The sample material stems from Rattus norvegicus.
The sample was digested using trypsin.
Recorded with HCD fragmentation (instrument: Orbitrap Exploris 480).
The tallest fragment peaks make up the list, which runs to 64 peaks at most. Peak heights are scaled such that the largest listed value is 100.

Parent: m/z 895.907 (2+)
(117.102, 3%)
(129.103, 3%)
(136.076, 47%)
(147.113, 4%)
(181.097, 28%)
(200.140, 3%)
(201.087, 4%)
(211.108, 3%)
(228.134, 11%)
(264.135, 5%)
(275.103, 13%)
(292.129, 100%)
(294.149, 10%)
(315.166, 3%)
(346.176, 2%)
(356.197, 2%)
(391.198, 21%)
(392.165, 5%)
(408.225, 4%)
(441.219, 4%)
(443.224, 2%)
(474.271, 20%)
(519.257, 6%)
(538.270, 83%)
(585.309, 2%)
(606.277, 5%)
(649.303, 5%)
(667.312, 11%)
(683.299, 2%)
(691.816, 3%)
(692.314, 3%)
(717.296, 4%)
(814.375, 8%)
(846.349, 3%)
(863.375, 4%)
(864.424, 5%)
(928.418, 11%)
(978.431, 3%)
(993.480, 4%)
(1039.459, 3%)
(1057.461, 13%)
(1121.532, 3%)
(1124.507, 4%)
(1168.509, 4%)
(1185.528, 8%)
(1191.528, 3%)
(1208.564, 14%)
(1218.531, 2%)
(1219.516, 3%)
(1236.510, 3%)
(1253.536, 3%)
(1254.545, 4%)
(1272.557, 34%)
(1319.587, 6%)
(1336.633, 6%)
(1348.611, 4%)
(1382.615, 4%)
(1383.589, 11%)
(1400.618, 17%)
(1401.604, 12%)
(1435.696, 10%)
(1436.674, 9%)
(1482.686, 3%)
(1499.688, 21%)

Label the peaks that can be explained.
- 147.113: y1 +K
- 294.149: y2 +M[+15.9949]
- 441.219: y3 +F
- 538.270: y4 +P
- 667.312: y5 +E
- 814.375: y6 +F
- 928.418: y7 +N
- 1057.461: y8 +E
- 1185.528: y9 +Q
- 1272.557: y10 +S
- 1400.618: y11 +Q
- 1499.688: y12 +V
- 292.129: b2 +YQ
- 391.198: b3 +V
- 519.257: b4 +Q
- 1124.507: b9
- 1253.536: b10 +E
- 129.103: y1-H2O
- 474.271: y4-CH4SO
- 649.303: y5-H2O
- 864.424: y7-CH4SO
- 1039.459: y8-H2O
- 1121.532: y9-CH4SO
- 1168.509: y9-NH3
- 1208.564: y10-CH4SO
- 1254.545: y10-H2O
- 1382.615: y11-H2O
- 1383.589: y11-NH3
- 691.816: y11-H2O++
- 1435.696: y12-CH4SO
- 275.103: b2-NH3
- 1236.510: b10-NH3
- 264.135: a2
- 200.140: int QV-CO
- 228.134: int QV
- 315.166: int VQS
- 392.165: int PFM[+15.9949]
- 443.224: int QVQS
- 136.076: immonium Y
- 692.314: y11-H2O++ iso1

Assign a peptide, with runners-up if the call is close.
YQVQSQENFEPFM[+15.9949]K
Estimated confidence: firm

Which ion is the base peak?
What appears at m/z 292.129 is b2, namely the first 2 residues (YQ), charge 1+.

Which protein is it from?
Fatty acid-binding protein, liver (Fabp1, P02692), residues 7 to 20.

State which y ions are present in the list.
y1, y2, y3, y4, y5, y6, y7, y8, y9, y10, y11 and y12.

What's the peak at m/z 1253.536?
At m/z 1253.536: b10, corresponding to the first 10 residues (YQVQSQENFE), charge 1+.